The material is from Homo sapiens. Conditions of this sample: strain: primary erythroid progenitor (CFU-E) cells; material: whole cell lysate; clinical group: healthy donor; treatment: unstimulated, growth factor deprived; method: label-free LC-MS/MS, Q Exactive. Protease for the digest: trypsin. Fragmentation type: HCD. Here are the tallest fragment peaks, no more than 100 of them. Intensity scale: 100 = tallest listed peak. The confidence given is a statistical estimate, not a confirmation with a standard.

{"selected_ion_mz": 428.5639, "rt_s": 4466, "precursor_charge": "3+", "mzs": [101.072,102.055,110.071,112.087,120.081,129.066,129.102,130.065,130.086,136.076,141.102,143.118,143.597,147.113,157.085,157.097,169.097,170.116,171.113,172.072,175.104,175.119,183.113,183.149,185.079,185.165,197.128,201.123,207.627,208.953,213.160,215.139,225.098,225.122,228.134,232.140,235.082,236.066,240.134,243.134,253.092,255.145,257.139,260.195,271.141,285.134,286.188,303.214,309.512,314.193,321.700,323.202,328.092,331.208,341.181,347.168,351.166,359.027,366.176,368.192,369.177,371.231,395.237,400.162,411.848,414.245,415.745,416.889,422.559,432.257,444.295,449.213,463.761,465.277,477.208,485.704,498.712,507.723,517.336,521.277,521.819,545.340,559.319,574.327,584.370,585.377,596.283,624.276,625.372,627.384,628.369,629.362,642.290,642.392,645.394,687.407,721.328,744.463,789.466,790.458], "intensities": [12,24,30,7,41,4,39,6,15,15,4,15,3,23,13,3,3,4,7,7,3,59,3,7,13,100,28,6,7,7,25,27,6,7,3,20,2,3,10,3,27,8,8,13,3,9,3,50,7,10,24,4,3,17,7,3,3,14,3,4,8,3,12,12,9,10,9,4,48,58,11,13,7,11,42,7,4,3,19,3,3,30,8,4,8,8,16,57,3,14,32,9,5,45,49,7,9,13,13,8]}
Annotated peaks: 175.119 (y1) | 303.214 (y2) | 432.257 (y3) | 545.340 (y4) | 642.392 (y5) | 321.700 (y5 2+) | 789.466 (y6) | 395.237 (y6 2+) | 463.761 (y7 2+) | 309.512 (y7 3+) | 521.277 (y8 2+) | 243.134 (b2) | 642.290 (b5) | 286.188 (y2-NH3) | 143.597 (y2-NH3 2+) | 414.245 (y3-H2O) | 207.627 (y3-H2O 2+) | 625.372 (y5-NH3) | 225.122 (b2-H2O) | 477.208 (b4-H2O) | 624.276 (b5-H2O) | 721.328 (b6-H2O) | 102.055 (a1) | 215.139 (a2) | 422.559 (precursor-H2O 3+) | 225.098 (internal-DH-CO) | 253.092 (internal-DH) | 257.139 (internal-HF-CO) | 285.134 (internal-HF) | 366.176 (internal-LDH) | 371.231 (internal-LEK) | 400.162 (internal-DHF) | 110.071 (imm. H) | 112.087 (imm. R-NH3) | 120.081 (imm. F)
Call: ELDHFPLEKR [very high, 99%]
Modified residues: none
Elemental formula: C58H90N16O17
Error: +2.2 ppm
Protein: Ferrochelatase, mitochondrial (FECH, P22830)
Protein's organism: Homo sapiens
Neutral mass: 1282.670 Da
Residues whose order the peaks leave open: E1-L2